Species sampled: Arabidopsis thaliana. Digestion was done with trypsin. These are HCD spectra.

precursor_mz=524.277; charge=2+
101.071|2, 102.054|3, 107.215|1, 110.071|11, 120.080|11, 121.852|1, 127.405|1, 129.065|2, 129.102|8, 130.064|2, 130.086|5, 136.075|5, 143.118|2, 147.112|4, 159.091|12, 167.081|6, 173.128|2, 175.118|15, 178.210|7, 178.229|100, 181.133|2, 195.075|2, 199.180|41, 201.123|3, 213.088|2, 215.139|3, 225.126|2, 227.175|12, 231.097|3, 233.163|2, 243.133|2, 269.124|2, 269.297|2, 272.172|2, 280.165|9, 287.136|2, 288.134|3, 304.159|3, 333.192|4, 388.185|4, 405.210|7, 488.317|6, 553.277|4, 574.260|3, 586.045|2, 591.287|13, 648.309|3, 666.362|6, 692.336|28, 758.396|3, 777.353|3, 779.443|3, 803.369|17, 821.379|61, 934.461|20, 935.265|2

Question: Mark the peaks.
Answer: {"175.118": "y1+ +R", "304.159": "y2+ +E", "405.210": "y3+ +T", "591.287": "y4+ +W", "692.336": "y5+ +T", "821.379": "y6+ +E", "934.461": "y7+ +L", "227.175": "b2+ +LL", "287.136": "y2-NH3+", "388.185": "y3-NH3+", "574.260": "y4-NH3+", "803.369": "y6-H2O+", "199.180": "a2+", "213.088": "int. ET-H2O", "215.139": "int. LE-CO", "231.097": "int. ET", "243.133": "int. LE", "288.134": "int. TW", "102.054": "E immonium", "159.091": "W immonium"}

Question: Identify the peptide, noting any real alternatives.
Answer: LLETWTER (99%)

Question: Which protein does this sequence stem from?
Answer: FACT complex subunit SPT16 (SPT16, O82491), residues 171 to 178; it is shared, with other genes numbering 2.

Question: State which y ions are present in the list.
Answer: y1, y2, y3, y4, y5, y6 and y7.

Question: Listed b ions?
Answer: b2.